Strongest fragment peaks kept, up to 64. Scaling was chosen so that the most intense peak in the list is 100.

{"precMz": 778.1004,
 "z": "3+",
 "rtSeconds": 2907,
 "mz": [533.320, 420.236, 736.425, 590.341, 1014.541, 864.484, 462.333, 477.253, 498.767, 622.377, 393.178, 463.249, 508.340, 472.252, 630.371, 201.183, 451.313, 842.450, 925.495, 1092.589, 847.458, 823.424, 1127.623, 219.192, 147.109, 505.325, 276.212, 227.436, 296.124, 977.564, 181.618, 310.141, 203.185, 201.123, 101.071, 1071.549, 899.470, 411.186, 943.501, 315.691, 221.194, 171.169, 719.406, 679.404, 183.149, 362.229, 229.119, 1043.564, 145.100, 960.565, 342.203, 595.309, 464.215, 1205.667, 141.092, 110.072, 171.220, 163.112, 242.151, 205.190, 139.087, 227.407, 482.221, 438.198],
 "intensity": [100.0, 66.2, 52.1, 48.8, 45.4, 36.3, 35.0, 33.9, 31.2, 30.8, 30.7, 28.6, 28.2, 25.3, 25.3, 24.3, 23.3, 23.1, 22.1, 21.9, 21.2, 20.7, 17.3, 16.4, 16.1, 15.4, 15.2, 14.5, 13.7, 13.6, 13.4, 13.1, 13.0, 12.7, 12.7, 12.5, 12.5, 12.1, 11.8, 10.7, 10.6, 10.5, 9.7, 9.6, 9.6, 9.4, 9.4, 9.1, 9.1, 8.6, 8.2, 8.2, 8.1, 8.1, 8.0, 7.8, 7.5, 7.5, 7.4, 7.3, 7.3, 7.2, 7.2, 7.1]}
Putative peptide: none found
Measured neutral mass: 2331.279 Da

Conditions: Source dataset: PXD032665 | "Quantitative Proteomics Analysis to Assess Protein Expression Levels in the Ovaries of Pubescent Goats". The sample derives from Capra hircus. Recorded for this sample: strain: Anhui white goat; material: ovary; itraq mix: prepubertal and pubertal ovaries. Protein digestion was performed with trypsin. MS/MS acquired on Q Exactive HF.